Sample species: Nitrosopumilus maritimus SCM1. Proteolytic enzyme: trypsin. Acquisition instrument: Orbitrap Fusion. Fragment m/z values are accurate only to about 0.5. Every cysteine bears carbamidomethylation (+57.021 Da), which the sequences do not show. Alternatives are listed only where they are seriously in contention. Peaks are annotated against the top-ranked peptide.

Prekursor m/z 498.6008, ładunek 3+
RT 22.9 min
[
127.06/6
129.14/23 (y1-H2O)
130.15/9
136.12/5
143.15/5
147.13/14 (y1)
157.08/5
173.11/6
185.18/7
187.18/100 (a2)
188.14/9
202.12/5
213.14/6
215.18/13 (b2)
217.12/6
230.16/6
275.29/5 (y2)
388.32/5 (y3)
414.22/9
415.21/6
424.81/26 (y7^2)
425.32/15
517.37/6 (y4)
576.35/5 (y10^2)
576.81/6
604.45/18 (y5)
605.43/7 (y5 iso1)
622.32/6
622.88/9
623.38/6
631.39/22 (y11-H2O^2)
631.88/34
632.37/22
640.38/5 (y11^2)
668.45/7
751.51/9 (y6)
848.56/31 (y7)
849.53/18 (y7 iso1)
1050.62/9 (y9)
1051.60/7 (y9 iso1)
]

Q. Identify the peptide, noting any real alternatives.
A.
* TIQTSDPFSELKK, 0.99